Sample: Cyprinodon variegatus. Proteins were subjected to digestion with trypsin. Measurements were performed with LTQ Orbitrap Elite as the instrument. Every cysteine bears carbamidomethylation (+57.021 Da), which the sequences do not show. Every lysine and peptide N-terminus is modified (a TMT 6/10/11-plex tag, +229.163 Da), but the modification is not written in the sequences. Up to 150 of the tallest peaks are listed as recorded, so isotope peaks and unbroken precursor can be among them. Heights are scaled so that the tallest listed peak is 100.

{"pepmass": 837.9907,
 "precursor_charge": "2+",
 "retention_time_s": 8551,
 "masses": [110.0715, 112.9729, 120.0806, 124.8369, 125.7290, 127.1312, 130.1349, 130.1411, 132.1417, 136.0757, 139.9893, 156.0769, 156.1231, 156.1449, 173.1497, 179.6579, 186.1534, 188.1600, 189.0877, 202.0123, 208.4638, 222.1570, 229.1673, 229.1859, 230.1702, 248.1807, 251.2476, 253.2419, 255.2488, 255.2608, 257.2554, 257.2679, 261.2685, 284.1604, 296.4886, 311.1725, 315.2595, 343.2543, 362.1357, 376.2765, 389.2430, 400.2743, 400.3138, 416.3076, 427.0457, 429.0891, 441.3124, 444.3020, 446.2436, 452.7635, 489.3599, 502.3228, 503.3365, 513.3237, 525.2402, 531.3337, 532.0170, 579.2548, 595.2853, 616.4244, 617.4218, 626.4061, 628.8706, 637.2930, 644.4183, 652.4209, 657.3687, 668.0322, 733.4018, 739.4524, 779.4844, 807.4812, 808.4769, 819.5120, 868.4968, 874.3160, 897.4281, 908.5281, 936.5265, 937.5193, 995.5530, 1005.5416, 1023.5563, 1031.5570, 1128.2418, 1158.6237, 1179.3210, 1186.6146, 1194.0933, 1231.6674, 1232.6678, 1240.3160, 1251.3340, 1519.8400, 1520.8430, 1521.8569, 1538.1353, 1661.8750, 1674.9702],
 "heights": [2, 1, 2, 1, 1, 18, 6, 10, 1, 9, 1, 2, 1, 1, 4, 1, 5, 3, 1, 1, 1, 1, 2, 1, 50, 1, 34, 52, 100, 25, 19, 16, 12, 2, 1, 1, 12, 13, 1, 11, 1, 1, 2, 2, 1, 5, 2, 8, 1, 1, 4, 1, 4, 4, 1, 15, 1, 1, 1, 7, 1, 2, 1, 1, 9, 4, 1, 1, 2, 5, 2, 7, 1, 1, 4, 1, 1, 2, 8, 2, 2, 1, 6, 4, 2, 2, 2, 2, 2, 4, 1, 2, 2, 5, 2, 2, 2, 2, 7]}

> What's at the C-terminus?
K, that is, lysine.

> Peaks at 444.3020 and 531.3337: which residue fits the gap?
The peaks are 87.0317 apart, matching serine (S) with residue mass 87.0320.

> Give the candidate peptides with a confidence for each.
LTSLYESYIK (confidence 99%)

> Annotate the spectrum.
tag ion 230.1702, tag reporter 127.1312, b(3) 531.3337, b(1) 343.2543, a(1) 315.2595, y(1) 376.2765, tag reporter 130.1411, b(4) 644.4183, imm(Y) 136.0757, b(6) 936.5265, b(2) 444.3020, parent 1674.9702, a(4) 616.4244, b(5) 807.4812, b(7) 1023.5563, tag reporter 130.1349, y(4) 739.4524, y(6) 1031.5570, b(3)-H2O 513.3237, y(3) 652.4209, y(2) 489.3599, a(3) 503.3365, y(8) 1231.6674, y(5) 868.4968, a(6) 908.5281, a(5) 779.4844, b(8) 1186.6146, a(2) 416.3076, b(4)-H2O 626.4061, a(8) 1158.6237, b(7)-H2O 1005.5416, y(8) 13C 1232.6678

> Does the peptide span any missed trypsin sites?
No.

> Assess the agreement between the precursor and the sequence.
m/z (calc) = 837.9896; error = +1.4 ppm.